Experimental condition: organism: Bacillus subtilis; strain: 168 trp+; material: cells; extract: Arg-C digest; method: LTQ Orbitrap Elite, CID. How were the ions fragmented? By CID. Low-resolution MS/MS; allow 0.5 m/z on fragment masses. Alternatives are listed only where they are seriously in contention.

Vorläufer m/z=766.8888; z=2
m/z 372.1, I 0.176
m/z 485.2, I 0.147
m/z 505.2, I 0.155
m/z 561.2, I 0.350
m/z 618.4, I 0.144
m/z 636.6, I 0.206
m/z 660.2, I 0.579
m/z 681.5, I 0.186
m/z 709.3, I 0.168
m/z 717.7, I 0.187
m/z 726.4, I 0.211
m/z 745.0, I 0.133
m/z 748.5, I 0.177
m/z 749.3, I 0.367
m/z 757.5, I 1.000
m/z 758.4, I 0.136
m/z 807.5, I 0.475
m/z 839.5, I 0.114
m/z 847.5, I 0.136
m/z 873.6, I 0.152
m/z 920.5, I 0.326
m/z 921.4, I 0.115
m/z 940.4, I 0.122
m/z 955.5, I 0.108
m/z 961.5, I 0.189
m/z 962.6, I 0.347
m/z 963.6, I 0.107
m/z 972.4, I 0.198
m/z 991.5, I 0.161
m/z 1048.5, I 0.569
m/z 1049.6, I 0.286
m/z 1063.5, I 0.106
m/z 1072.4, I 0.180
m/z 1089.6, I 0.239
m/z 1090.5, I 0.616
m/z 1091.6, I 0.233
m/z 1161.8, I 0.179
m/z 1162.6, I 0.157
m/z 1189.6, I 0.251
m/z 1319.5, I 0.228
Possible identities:
1. NEQLGALFVEEQR (near certain)
Modified residues: none
Bond coverage: 7 of 12
Residues whose order the peaks leave open: N1-Q3, E10-R13
Identified fragments: b3 (372.1); b4 (485.2); y4 (561.2); y5 (660.2); b7-NH3 (709.3); b7 (726.4); precursor-H2O++ (757.5); y6 (807.5); b8 (873.6); y7 (920.5); y7 M+1 (921.4); b9-NH3 (955.5); b9 (972.4); y8 (991.5); y9 (1048.5); y9 M+1 (1049.6)